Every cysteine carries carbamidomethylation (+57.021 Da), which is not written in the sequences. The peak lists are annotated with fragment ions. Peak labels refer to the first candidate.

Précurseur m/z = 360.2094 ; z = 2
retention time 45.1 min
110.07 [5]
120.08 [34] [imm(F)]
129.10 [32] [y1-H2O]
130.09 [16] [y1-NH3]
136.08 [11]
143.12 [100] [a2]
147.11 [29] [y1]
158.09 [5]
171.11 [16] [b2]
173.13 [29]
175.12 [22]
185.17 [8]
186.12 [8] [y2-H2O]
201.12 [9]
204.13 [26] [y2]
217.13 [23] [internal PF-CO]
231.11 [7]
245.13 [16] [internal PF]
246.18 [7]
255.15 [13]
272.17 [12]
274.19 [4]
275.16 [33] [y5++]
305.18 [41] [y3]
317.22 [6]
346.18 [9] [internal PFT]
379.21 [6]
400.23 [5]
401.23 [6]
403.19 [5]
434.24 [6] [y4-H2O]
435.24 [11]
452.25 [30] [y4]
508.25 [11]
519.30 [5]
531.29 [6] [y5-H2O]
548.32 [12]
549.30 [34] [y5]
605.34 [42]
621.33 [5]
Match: GIPFTGK
Confidence: 90%
Not ruled out: SLMAIGK (prob. 10%)
More than one sequence is compatible with the scan.
Modifications: none | Calculated mass: 718.4014 Da | Backbone bonds with an ion: 5 of 6 | Neutral mass: 718.404 Da

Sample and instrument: Sample source (organism): Homo sapiens. The enzyme used for digestion was trypsin. Setup: Q Exactive Plus, HCD.